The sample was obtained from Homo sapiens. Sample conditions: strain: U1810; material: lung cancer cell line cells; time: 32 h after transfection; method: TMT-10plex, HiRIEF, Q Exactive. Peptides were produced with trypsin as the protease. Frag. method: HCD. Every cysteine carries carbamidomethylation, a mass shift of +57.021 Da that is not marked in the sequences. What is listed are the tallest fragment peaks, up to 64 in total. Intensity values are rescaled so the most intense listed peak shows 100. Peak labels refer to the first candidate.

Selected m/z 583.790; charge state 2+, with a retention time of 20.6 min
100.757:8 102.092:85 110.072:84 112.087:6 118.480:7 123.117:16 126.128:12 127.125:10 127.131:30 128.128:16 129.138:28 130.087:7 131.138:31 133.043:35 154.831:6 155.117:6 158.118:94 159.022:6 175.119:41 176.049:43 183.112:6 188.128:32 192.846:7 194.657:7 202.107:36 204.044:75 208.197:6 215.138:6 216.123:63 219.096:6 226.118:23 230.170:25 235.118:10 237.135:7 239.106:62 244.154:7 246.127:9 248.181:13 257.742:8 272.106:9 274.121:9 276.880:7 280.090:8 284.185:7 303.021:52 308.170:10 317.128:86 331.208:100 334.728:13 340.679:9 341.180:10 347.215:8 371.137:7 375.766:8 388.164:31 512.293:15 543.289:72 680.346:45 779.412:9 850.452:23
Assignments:
110.072: imm H
112.087: imm R-NH3
133.043: imm C(cam)
175.119: y1
176.049: a1
204.044: b1
235.118: HP internal
237.135: VH internal
308.170: AVH internal
317.128: b2
331.208: y3
340.679: y6++
388.164: b3
543.289: y5
680.346: y6
779.412: y7
850.452: y8
Sequences that fit: {"(+43.01)-CLAVHPDGVR": "99%"}
Monoisotopic mass: 1165.5662 Da
Protein: Echinoderm microtubule-associated protein-like 3 (EML3, Q32P44)
Protein positions: 310-319
Species: Homo sapiens